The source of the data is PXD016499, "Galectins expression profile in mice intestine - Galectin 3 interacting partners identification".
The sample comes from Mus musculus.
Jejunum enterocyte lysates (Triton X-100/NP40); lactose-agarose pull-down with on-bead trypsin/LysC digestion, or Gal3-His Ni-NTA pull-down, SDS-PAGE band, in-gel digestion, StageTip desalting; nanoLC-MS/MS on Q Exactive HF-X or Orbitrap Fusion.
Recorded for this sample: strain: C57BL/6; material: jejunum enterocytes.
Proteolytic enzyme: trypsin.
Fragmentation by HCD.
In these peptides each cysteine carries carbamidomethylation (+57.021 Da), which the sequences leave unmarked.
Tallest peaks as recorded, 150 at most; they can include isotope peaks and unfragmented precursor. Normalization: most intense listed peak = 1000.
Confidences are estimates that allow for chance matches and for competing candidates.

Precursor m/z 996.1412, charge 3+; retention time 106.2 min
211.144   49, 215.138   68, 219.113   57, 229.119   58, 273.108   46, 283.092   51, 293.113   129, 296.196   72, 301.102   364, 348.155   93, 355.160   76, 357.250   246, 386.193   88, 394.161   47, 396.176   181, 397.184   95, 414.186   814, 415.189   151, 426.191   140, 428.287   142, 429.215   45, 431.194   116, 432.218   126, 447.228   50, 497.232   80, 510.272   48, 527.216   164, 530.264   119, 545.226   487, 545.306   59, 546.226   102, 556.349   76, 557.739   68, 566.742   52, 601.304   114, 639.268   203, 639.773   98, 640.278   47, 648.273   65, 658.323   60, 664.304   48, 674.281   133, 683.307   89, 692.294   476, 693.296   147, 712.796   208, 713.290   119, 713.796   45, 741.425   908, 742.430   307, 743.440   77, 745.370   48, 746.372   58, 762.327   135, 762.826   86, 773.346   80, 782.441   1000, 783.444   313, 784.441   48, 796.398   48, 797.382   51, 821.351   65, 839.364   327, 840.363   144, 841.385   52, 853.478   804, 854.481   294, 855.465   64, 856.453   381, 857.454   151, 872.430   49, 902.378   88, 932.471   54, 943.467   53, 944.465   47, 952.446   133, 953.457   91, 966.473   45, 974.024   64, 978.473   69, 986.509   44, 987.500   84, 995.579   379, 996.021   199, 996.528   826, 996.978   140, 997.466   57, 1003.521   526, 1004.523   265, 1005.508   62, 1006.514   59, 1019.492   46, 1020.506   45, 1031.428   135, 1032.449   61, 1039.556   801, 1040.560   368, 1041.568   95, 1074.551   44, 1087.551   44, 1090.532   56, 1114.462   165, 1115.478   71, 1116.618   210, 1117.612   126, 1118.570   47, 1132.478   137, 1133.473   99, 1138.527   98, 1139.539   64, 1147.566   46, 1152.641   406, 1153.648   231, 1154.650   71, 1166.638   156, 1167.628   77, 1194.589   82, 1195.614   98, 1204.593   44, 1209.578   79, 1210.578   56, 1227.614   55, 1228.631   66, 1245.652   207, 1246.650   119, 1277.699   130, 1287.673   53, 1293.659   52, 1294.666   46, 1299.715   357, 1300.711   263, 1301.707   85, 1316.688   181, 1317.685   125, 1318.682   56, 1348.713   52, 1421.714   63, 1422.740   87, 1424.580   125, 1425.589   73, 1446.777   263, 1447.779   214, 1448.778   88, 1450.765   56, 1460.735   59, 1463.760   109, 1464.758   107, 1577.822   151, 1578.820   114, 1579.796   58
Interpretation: (+26)-TVGM(ox)VAGDEETYEVFAELFDPVIQER - 0.60
Precursor neutral mass: 2985.402 Da
Ion assignments: 432.218 is y3, 545.306 is y4, 741.425 is y6, 856.453 is y7, 1003.521 is y8, 1116.618 is y9, 1245.652 is y10, 1316.688 is y11, 1463.760 is y12, 978.473 is y16^2, 431.194 is b4, 530.264 is b5, 601.304 is b6, 658.323 is b7, 773.346 is b8, 902.378 is b9, 1031.428 is b10, 1132.478 is b11, 1424.580 is b13, 986.509 is y8-17, 1227.614 is y10-18, 1228.631 is y10-17, 1114.462 is b11-18, 348.155 is int. FAE, 394.161 is int. ETY, 742.430 is y6 iso1, 743.440 is y6 iso2, 857.454 is y7 iso1, 1004.523 is y8 iso1, 1117.612 is y9 iso1, 1133.473 is b11 iso1, 1246.650 is y10 iso1, 1317.685 is y11 iso1, 1318.682 is y11 iso2, 1425.589 is b13 iso1, 1464.758 is y12 iso1